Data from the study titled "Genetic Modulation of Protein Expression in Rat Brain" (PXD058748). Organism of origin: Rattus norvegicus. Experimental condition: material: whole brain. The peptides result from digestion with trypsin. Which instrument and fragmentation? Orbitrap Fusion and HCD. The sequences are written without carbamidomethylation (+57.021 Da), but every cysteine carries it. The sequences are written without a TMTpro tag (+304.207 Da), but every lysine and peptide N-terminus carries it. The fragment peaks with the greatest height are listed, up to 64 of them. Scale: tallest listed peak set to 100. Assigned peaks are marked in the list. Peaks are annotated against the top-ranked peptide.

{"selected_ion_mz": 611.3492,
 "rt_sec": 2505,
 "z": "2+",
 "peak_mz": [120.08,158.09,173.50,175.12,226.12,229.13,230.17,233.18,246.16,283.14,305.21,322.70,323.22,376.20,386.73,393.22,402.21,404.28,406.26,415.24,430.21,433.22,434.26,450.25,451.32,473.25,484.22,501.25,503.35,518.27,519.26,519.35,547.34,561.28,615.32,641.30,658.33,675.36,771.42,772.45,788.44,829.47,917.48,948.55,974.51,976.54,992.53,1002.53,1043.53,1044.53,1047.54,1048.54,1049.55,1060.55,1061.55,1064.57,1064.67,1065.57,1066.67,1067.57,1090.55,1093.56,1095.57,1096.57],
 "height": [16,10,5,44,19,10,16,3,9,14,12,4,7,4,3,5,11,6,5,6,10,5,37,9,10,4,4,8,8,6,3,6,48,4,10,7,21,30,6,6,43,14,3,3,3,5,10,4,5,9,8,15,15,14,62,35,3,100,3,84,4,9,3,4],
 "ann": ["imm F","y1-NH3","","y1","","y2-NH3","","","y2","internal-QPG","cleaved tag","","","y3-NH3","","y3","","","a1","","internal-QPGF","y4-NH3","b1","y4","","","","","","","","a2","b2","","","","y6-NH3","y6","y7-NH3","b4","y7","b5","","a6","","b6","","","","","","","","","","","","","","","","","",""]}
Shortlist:
1) EIQPGFAR (prob. 25%)
2) EIPQGAFR (prob. 25%)
3) EIQPGAFR (prob. 25%)
4) other (prob. 25%)
These differ by one swap of neighbours.
Observed mass: 1220.684 Da